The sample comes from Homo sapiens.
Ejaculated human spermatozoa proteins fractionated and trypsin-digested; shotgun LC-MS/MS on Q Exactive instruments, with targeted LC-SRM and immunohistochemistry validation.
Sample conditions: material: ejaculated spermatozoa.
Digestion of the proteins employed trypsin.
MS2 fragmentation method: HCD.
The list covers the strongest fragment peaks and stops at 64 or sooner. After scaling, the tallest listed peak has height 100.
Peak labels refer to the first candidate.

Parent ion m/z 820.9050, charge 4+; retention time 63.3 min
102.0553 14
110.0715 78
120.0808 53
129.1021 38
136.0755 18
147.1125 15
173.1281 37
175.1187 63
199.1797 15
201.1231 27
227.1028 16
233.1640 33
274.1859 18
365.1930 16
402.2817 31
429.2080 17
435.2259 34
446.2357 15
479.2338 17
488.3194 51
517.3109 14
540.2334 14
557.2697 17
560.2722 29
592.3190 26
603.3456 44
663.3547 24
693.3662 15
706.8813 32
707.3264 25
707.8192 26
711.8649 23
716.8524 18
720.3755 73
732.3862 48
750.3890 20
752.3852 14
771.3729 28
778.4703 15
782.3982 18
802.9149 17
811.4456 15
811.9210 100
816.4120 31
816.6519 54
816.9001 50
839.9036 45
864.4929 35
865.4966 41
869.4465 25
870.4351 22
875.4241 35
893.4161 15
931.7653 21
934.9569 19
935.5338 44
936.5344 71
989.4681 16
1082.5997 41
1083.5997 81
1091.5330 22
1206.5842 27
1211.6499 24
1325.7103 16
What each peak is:
175.1187,y1 +R
488.3194,y4 +TVL
603.3456,y5 +N[Deamidated]
732.3862,y6 +E
869.4465,y7 +H
435.2259,y7^2+
771.3729,y13^2+
839.9036,y14^2+ +H
560.2722,y14^3+
875.4241,y15^2+ +A
989.4681,y17^2+ +EV
716.8524,b11^2+
870.4351,b14^2+ +VAH
934.9569,b15^2+ +E
1091.5330,b18^2+ +LAE
1206.5842,b20^2+ +TE
893.4161,b22^3+ +HE
931.7653,b23^3+ +N[Deamidated]
233.1640,a2
816.4120,precursor-H2O^4+
816.6519,precursor-NH3^4+
102.0553,E immonium
110.0715,H immonium
120.0808,F immonium
816.9001,precursor-NH3^4+ 13C
Ranked matches:
#1 FLEERKEELEEVAHELAETEHEN[Deamidated]TVLR (strong)
Modified residues: deamidation on N23
Matched intensity: 44%
Species: Homo sapiens
Measured neutral mass: 3279.591 Da
Probable co-eluting peptide: SLNNQFASFIDKVR [z=2] - b2 201.1231, y2 274.1859, y3 402.2817, b4 429.2080, y4 517.3109, b5 557.2697, y7 864.4929, y8 935.5338, y9 1082.5997